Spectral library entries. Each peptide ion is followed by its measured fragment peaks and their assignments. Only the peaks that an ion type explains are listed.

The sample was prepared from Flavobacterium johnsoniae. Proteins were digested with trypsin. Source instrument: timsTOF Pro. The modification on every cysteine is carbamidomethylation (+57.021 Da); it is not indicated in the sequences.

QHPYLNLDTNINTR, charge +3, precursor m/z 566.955
248.112 12 b2-H2O
390.207 15 y3
391.196 14 YLN internal
408.201 13 y7-H2O++
503.292 61 y4
511.262 15 HPYL internal
526.237 25 b4
589.772 13 b10-H2O++
600.303 28 y5-NH3
617.339 90 y5
639.322 55 b5
718.384 100 y6
735.363 13 b6-H2O
736.344 24 b6-NH3
753.370 90 b6
928.494 25 y8-H2O
Chance of being right: 99%

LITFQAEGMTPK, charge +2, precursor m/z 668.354
221.127 10 TF-CO internal
227.177 9 b2
249.123 7 TF internal
310.213 5 b3-H2O
328.225 14 b3
345.211 22 y3
377.183 22 TFQ internal
422.201 5 y8-H2O++
422.705 5 y8-NH3++
457.283 6 b4-H2O
533.271 25 y5
546.262 6 y10-H2O++
555.267 8 y10++
603.357 5 b5
662.319 31 y6
733.354 22 y7
843.404 9 y8-H2O
844.381 11 y8-NH3
861.411 61 y8
1008.479 49 y9
1109.527 100 y10
Chance of being right: 99%

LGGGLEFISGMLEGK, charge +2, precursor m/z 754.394
204.136 7 y2
333.176 16 y3
446.258 9 y4
634.323 37 y6
646.357 15 a7
674.349 23 b7
721.356 94 y7
787.436 10 b8
834.430 29 y8
874.470 11 b9
981.504 65 y9
1110.553 16 y10
1507.783 100 precursor
Chance of being right: 99%